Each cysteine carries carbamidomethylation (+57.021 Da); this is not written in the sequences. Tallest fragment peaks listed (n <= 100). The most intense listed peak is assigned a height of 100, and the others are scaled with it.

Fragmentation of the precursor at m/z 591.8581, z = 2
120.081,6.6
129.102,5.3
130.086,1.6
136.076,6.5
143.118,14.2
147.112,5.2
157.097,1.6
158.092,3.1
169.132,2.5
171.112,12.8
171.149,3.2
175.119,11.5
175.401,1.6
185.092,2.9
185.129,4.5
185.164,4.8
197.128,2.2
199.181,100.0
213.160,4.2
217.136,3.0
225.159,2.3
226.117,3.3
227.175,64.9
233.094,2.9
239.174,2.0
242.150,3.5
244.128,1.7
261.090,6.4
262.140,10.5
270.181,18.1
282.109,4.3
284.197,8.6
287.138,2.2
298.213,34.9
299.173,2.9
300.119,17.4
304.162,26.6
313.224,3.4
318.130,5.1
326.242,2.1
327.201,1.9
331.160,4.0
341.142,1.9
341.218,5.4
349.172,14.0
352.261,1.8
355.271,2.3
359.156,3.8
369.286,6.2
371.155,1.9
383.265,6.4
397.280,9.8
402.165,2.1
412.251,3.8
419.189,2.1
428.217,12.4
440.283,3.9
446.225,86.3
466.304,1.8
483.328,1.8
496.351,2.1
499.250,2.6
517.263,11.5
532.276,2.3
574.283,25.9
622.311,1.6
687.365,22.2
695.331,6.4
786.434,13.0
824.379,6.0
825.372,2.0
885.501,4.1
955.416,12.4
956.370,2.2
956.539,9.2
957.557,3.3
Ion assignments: 129.102: y(1)-H2O, 130.086: y(1)-NH3, 143.118: internal AV-CO, 147.112: y(1), 157.097: internal PS-CO, 171.112: internal AV, 185.092: internal PS, 185.129: internal IA, 185.164: internal VL-CO, 199.181: a(2), 213.160: internal VL, 226.117: internal GAP, 227.175: b(2), 242.150: internal LGA, 244.128: y(2)-H2O, 262.140: y(2), 270.181: internal AVV, 282.109: internal PSD-H2O, 284.197: internal IAV, 298.213: b(3), 300.119: internal PSD, 331.160: y(3)-H2O, 341.218: internal VLGA, 349.172: y(3), 369.286: a(4), 371.155: internal APSD, 383.265: internal IAVV, 397.280: b(4), 428.217: y(4)-H2O, 446.225: y(4), 496.351: b(5), 499.250: y(5)-H2O, 517.263: y(5), 574.283: y(6), 687.365: y(7), 786.434: y(8), 885.501: y(9), 956.539: y(10)
Shortlist:
1. LIAVVLGAPSDK, probability 0.99
Mods: none | Elemental formula: C54H95N13O16 | Theoretical neutral mass: 1181.7020 Da | Precursor mass error: -0.3 ppm | From protein: serine-type D-Ala-D-Ala carboxypeptidase (dacC, B4ET08) | Residues: 257-268 | Residues whose order the peaks leave open: none
Probably co-isolated: IIMEYLDER/2 at m/z 591.30, with 175.119: y(1), 304.162: y(2), 419.189: y(3), 532.276: y(4), 695.331: y(5), 824.379: y(6), 955.416: y(7)

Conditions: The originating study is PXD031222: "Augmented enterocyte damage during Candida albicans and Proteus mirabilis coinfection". The study covers Candida albicans and Proteus mirabilis HI4320. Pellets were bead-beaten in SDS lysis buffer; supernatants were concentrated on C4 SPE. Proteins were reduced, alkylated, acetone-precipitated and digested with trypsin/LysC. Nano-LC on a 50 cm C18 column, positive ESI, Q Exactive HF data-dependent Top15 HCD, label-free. Experimental condition: strain: HI4320; medium: KBM cell culture medium; treatment: none (unconditioned medium); time: 5 h. The digestion used trypsin. Recorded on Q Exactive HF.